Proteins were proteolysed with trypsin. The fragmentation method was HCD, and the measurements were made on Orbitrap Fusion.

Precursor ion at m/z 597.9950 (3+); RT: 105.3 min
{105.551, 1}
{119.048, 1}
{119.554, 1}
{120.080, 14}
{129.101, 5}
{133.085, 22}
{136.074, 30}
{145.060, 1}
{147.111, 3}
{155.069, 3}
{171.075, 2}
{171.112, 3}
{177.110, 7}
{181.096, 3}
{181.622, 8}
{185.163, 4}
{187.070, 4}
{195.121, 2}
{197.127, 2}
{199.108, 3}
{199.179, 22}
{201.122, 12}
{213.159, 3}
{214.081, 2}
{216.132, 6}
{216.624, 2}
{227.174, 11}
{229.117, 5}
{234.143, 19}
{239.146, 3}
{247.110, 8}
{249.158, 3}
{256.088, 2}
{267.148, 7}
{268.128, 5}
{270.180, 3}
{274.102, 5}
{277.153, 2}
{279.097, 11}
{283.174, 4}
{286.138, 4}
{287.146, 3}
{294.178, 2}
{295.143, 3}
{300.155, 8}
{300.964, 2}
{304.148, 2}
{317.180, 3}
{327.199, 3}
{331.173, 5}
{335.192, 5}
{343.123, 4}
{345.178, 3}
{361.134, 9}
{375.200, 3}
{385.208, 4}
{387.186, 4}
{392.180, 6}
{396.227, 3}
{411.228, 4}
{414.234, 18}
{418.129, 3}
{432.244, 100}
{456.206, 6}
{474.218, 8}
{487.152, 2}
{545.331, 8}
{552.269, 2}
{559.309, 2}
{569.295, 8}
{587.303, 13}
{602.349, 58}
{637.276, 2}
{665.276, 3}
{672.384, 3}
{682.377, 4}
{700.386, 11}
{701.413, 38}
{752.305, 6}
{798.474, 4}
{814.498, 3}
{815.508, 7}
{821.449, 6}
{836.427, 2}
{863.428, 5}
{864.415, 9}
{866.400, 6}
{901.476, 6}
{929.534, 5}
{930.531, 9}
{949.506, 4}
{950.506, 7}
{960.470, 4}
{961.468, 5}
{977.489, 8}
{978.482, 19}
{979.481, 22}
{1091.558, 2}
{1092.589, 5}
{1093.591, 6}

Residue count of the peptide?
17 residues long.

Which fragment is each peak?
129.101 -> y1-18, 136.074 -> imm. Y, 145.060 -> int. SG, 147.111 -> y1, 171.112 -> int. GI, 181.096 -> int. PT-18, 185.163 -> int. IV-28, 187.070 -> int. GE, 199.108 -> int. PT, 199.179 -> a2, 201.122 -> int. LS, 213.159 -> int. IV, 216.132 -> y2-18, 216.624 -> y4^2+, 227.174 -> b2, 229.117 -> int. DI, 234.143 -> y2, 249.158 -> int. LY-28, 268.128 -> int. PTS-18, 270.180 -> int. IVG, 274.102 -> int. SGE, 277.153 -> int. LY, 279.097 -> int. YD, 286.138 -> int. PTS, 300.155 -> int. GEL, 317.180 -> y3-18, 335.192 -> y3, 345.178 -> int. LSSG, 361.134 -> int. SSGE, 385.208 -> int. DIVG, 387.186 -> int. SGEL, 392.180 -> int. LYD, 414.234 -> y4-18, 432.244 -> y4, 545.331 -> y5, 559.309 -> a6, 569.295 -> b6-18, 587.303 -> b6, 602.349 -> y6, 682.377 -> b7-18, 700.386 -> b7, 701.413 -> y7, 814.498 -> y8, 929.534 -> y9, 960.470 -> b9-18, 961.468 -> b9-18 M+1, 978.482 -> b9, 979.481 -> b9 M+1, 1091.558 -> b10, 1092.589 -> y10, 1093.591 -> y10 M+1

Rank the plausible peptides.
LLSSGELYDIVGIPTSK
How sure: 0.99

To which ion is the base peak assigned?
m/z 432.244 is labelled y4, which refers to the last 4 residues (PTSK), charge 1+.

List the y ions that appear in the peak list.
y1, y2, y3, y4, y5, y6, y7, y8, y9 and y10.

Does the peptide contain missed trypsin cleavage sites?
Missed cleavages: none.